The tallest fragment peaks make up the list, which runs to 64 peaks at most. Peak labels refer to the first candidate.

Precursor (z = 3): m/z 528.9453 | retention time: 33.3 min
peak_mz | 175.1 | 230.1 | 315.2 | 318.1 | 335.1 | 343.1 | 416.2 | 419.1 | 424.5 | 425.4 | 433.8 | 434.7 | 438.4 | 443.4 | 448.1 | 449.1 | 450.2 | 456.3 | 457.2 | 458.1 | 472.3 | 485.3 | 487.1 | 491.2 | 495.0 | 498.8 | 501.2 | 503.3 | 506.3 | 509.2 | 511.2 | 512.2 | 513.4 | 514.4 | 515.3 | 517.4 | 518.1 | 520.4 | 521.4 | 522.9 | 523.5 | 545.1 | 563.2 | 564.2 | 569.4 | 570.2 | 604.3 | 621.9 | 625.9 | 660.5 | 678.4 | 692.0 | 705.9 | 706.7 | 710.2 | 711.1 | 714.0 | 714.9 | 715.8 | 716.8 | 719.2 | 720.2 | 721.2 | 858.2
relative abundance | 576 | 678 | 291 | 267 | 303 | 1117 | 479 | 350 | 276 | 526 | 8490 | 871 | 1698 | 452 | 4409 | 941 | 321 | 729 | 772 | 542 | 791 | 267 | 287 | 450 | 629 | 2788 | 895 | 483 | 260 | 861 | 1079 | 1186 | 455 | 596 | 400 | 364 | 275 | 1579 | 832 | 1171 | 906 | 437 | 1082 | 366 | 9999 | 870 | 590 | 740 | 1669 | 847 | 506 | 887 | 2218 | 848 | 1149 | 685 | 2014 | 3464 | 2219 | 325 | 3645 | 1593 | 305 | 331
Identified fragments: y(1) +R 175.1 | y(2) +C[Carbamidomethyl] 335.1 | y(3) +I 448.1 | y(4) +D 563.2 | y(5) +F 710.2 | y(6)^2+ +R 433.8 | y(7)^2+ +D 491.2 | y(9)^2+ +NF 621.9 | b(1) +[TMT6plex]-L 343.1 | b(2) +N 457.2 | b(3) +F 604.3 | b(4) +D 719.2 | b(5)^2+ +R 438.4 | b(6)^2+ +F 512.2 | b(7)^2+ +D 569.4 | b(8)^2+ +I 625.9 | b(9)^2+ +C[Carbamidomethyl] 705.9 | a(1) 315.2 | parent-H2O^3+ 522.9 | y(3) M+1 449.1 | y(4) M+1 564.2 | y(5) M+1 711.1 | b(4) M+1 720.2
Candidate sequences: {"[TMT6plex]-LNFDRFDIC[Carbamidomethyl]R": "secure"}
Elemental formula: C67[13C]4H110N19[15N]O19S; Calculated monoisotopic mass: 1583.8081 Da; Share of listed intensity explained: 58%; Cleavages seen: 9 of 9; Observed mass: 1583.814 Da

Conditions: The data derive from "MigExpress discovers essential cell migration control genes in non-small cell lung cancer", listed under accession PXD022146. Species sampled: Homo sapiens. The sample: material: cultured cells (cell lysate); medium: RPMI with 10% FBS. The digestion used trypsin. Mass spectrometer Orbitrap Fusion Lumos, fragmentation CID. Fragment masses are of low resolution, good to about 0.5 m/z.